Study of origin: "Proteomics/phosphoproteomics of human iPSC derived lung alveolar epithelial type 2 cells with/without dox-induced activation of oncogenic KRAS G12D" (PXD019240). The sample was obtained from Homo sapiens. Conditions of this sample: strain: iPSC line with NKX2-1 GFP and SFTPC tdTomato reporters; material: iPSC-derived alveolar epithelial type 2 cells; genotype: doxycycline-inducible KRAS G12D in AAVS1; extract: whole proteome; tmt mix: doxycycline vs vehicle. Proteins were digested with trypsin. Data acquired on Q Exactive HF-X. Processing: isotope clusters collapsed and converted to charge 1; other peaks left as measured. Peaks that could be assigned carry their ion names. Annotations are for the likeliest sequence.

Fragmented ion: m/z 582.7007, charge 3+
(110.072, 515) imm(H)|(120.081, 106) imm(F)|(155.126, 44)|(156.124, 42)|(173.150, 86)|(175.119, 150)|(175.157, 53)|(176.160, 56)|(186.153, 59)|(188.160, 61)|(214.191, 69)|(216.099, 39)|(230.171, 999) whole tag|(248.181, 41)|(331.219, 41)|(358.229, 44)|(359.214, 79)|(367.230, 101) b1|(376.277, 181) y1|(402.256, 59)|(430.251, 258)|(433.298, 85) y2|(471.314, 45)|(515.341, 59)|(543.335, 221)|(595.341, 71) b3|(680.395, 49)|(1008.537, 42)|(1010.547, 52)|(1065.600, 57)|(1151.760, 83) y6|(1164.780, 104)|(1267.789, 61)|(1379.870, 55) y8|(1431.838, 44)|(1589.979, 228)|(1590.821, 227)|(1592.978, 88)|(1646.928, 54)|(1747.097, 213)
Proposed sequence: [TMT6plex]-HLDTFLK[TMT6plex]GK[TMT6plex]
Chance of being right: 98%
Formula: C73[13C]12H139N16[15N]3O19
Calculated monoisotopic mass: 1745.0808 Da
Matched intensity: 45%
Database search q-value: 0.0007
Protein match: Thiopurine S-methyltransferase (TPMT, P51580)
Protein positions: 52-60
Species: Homo sapiens